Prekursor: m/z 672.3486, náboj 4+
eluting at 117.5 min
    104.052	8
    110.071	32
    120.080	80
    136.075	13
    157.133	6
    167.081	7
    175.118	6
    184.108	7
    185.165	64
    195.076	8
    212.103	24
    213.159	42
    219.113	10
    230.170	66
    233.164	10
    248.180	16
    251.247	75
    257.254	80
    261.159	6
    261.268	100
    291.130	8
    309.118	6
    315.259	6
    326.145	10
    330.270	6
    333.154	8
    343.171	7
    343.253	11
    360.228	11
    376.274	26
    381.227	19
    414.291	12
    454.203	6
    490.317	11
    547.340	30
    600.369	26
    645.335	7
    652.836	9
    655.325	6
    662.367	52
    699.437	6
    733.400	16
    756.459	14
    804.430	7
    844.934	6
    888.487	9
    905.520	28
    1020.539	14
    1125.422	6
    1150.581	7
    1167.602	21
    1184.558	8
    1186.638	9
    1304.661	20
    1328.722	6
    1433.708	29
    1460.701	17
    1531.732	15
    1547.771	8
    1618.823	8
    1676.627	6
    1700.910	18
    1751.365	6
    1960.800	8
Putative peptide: VLFANPNNQAAIEHFDQMK[TMT6plex]NR
Confidence in the match: high, 90%
Not ruled out: none
Monoisotopic mass: 2685.3648 Da; Intensity explained: 39%; Observed mass: 2685.365 Da; Residues the ladder does not order: V1-L2, A4-Q9, A10-I12, Q17-N20
Matched peaks:
104.052 → immonium M
110.071 → immonium H
120.080 → immonium F
175.118 → y1
185.165 → a2
213.159 → b2
230.170 → tag ion
326.145 → internal NPN
333.154 → internal FAN
360.228 → b3
454.203 → internal PNNQ
652.836 → y8²⁺
844.934 → y12²⁺
888.487 → y5-NH3
905.520 → y5
1020.539 → y6
1150.581 → y7-NH3
1167.602 → y7
1304.661 → y8
1433.708 → y9

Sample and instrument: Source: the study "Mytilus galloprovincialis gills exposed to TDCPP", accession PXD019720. organism=Mytilus galloprovincialis. The sample: run type: fraction series; material: gills; mixed conditions: control, solvent control (acetone) and TDCPP 10 µg/L at 7 and 28 days; extract: high pH reversed-phase peptide fraction; fraction: fraction 6. Proteins were proteolysed with trypsin. Instrument for these spectra: LTQ Orbitrap Elite.